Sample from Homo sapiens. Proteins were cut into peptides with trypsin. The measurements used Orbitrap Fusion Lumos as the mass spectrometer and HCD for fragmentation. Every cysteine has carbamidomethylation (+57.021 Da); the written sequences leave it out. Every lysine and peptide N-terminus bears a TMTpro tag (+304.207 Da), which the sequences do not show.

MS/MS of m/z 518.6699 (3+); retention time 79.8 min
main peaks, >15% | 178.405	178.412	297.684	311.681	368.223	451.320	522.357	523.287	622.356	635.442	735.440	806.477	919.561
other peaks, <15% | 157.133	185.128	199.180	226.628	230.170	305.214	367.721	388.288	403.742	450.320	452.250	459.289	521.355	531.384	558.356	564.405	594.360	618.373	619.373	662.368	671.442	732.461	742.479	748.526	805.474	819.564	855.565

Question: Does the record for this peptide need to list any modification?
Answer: Yes, modified as follows: oxidation on M1.

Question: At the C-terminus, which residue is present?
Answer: Lysine, i.e. K.

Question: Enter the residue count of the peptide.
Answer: It contains 9 residues.

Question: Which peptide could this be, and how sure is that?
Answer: M[Oxidation]AVLALLAK 99%

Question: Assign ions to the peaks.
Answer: y1 at 451.32; y2 at 522.36; y3 at 635.44; y4 at 748.53; y5 at 819.56; b1 at 452.25; b2 at 523.29; b3 at 622.36; b4 at 735.44; b5 at 806.48; b6 at 919.56; b2-CH4SO at 459.29; b3-CH4SO at 558.36; b4-CH4SO at 671.44; b5-CH4SO at 742.48; b6-CH4SO at 855.57; a3 at 594.36; int(LA-CO) at 157.13; int(LA) at 185.13; tag ion at 305.21

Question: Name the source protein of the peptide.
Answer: DNA-dependent protein kinase catalytic subunit (PRKDC, P78527), residues 1643 to 1651.

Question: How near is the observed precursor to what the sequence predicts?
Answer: From the calculated m/z, 518.6697, an error of +0.5 ppm follows.

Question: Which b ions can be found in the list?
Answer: b1, b2, b3, b4, b5 and b6.